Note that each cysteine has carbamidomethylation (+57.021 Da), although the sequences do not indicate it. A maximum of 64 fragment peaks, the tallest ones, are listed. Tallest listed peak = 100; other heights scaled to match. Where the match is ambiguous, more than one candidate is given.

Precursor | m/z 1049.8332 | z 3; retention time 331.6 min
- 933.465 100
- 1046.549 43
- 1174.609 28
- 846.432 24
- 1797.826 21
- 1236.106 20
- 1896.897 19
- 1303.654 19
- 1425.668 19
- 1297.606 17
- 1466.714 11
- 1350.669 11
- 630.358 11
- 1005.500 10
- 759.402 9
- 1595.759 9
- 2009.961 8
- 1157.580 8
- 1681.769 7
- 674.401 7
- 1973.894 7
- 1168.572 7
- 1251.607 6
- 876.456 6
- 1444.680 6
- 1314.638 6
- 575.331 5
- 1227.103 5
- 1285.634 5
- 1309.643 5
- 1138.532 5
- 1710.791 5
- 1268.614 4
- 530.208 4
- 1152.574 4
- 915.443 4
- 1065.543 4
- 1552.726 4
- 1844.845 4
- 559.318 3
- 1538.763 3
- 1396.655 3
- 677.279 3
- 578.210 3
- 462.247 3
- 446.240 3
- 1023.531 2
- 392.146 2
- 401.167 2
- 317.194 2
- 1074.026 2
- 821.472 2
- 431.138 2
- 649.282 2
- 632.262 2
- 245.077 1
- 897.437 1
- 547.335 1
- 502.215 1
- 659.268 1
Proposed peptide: ADVDEFPGVAHLVSDEYEQISSEALEAAR
Confidence: confident, 99%
Competing matches: none found
Modified residues: none; Molecular formula: C136H207N35O51; Share of listed intensity explained: 82%; Backbone bonds with an ion: 20 of 28; Observed mass: 3146.478 Da
Interpreted peaks:
245.077 → DE internal
317.194 → y3
392.146 → DEF internal
401.167 → b4
446.240 → y4
462.247 → PGVAH internal
502.215 → a5
530.208 → b5
559.318 → y5
575.331 → PGVAHL internal
630.358 → y6
649.282 → a6
659.268 → b6-H2O
677.279 → b6
759.402 → y7
846.432 → y8
915.443 → y9-H2O
933.465 → y9
1005.500 → y18²⁺
1046.549 → y10
1074.026 → y19²⁺
1138.532 → b11
1157.580 → y11-NH3
1174.609 → y11
1227.103 → y23-H2O²⁺
1236.106 → y23²⁺
1251.607 → b12
1285.634 → y12-H2O
1303.654 → y12
1309.643 → y24²⁺
1350.669 → b13
1466.714 → y13
1552.726 → b15
1595.759 → y14
1681.769 → b16
1710.791 → y15
1797.826 → y16
1844.845 → b17
1896.897 → y17
1973.894 → b18
2009.961 → y18

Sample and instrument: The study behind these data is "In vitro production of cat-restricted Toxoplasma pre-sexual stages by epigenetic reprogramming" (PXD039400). The study's record names Homo sapiens and Toxoplasma gondii RH. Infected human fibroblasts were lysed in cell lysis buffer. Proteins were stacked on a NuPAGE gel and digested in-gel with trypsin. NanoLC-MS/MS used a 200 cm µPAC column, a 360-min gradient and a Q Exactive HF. Conditions of this sample: strain: RH AP2XII-1 mAID / AP2XI-2 mAID; material: infected human foreskin fibroblast cells; genotype: AP2XII-1 and AP2XI-2 conditional double knockdown (auxin-inducible degron); treatment: indole-3-acetic acid (AP2 depletion); time: 48 h; medium: DMEM with 10% fetal bovine serum. Proteins were cut into peptides with trypsin. Tandem mass spectra were obtained on Q Exactive HF.